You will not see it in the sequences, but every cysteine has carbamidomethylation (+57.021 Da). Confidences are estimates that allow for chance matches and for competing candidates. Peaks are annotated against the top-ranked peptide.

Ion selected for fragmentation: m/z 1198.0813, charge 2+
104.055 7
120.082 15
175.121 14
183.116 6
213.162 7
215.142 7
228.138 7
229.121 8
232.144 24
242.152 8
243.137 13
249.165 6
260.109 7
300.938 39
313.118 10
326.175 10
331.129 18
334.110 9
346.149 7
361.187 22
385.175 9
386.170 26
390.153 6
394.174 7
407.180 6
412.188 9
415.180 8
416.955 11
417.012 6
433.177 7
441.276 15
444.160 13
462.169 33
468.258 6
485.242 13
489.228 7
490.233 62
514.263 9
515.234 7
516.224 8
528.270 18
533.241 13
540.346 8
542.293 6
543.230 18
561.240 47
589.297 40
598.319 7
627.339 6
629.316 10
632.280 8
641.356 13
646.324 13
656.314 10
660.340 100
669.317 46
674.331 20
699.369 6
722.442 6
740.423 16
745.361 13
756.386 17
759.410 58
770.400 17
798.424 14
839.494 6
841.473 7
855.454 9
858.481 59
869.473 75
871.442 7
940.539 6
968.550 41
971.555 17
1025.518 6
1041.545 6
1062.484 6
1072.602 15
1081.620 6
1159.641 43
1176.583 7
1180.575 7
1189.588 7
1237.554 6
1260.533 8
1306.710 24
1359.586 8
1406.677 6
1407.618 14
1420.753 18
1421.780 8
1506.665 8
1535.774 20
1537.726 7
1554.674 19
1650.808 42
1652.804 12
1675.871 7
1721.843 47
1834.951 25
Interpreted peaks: y1 +R at 175.121 | y2 +G at 232.144 | y3 +E at 361.187 | y4 +E at 490.233 | y5 +V at 589.297 | y6 +A at 660.340 | y7 +V at 759.410 | y8 +V at 858.481 | y9 +I at 971.555 | y10 +T at 1072.602 | y11 +S at 1159.641 | y12 +F at 1306.710 | y13 +N at 1420.753 | y14 +D at 1535.774 | y15 +D at 1650.808 | y16 +A at 1721.843 | y17 +L at 1834.951 | b4 at 331.129 | b5 +M at 462.169 | b6 +V at 561.240 | b7 +L at 674.331 | b8 +A at 745.361 | b15 at 1537.726 | b4-H2O at 313.118 | b5-H2O at 444.160 | b6-H2O at 543.230 | b7-H2O at 656.314 | a6 at 533.241 | parent-NH3++ at 1189.588 | internal-VL at 213.162 | internal-TI at 215.142 | internal-VE at 229.121 | internal-SDM at 334.110 | internal-DMV at 346.149 | internal-SDMV at 433.177 | immonium M at 104.055 | immonium F at 120.082
Rank 1: GASDMVLADDNFSTIVVAVEEGR [90%]
Formula: C101H163N27O38S | Theoretical neutral mass: 2394.1373 Da | Share of listed intensity explained: 55% | Bond coverage: 19 of 22 | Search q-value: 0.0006 | Protein: P-type Ca(2+) transporter (RAK27_10050, A0AAW9K9P9) | Residues: 647-669 | Order not fixed by the main ion series: G1-D4

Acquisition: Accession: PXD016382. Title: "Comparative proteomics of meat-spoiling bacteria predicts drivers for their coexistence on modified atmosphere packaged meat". The sample: material: bacterial cells; medium: meat simulation medium; time: exponential growth phase. Proteins were proteolysed with trypsin. MS instrument: Q Exactive HF-X | fragmentation: HCD.